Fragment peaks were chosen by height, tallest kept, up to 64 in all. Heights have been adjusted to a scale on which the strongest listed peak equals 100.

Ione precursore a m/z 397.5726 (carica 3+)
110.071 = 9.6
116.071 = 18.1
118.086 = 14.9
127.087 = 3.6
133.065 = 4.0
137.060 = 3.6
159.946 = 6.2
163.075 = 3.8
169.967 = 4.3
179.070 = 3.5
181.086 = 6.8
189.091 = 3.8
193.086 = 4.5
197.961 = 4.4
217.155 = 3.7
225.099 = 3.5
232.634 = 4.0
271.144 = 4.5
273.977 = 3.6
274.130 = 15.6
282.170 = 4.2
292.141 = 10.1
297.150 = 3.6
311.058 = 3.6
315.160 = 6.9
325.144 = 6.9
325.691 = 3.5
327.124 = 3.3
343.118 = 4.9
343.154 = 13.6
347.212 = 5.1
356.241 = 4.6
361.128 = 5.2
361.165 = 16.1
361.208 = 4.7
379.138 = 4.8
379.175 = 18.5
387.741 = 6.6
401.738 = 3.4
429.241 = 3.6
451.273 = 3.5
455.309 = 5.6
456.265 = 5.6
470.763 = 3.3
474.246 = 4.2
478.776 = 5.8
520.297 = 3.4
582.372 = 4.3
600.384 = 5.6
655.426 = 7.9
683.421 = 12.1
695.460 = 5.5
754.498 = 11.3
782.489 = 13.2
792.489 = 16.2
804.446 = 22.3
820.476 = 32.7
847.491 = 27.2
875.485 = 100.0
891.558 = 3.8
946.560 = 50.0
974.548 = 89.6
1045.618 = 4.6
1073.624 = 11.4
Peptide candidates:
  GPHSIVGRAVVV (prob. 0.99)
PTMs: none
Chemical formula: C53H91N17O14
Matched intensity: 60%
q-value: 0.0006
Species: Homo sapiens
Residues the ladder does not order: G1-H3, I5-V6, G7-R8
Peak annotations:
118.086  y1+ +V
217.155  y2+ +V
600.384  y6+
292.141  b3+ +GPH
379.175  b4+ +S
804.446  b8+
875.485  b9+ +A
974.548  b10+ +V
1073.624  b11+ +V
274.130  b3-H2O+
361.165  b4-H2O+
181.086  b4-H2O++
474.246  b5-H2O+
429.241  b9-H2O++
478.776  b10-H2O++
127.087  a2+
847.491  a9+
946.560  a10+
225.099  int HS
110.071  H immonium

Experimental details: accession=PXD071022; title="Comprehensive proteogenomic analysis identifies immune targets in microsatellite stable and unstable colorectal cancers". The sample is from Homo sapiens. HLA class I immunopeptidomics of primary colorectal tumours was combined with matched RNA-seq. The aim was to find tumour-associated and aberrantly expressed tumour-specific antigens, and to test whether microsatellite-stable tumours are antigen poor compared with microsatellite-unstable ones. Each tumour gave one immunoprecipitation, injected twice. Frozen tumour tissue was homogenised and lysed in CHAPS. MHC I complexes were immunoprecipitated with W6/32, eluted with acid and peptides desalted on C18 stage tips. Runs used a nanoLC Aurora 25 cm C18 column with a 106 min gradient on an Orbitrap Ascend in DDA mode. Experimental condition: material: primary tumor tissue (large intestine); clinical group: mucinous adenocarcinoma; extract: HLA class I peptides (W6/32 immunoprecipitation). Keep in mind that nobody digested this sample with a protease before measuring it. Instrument used: Orbitrap Ascend.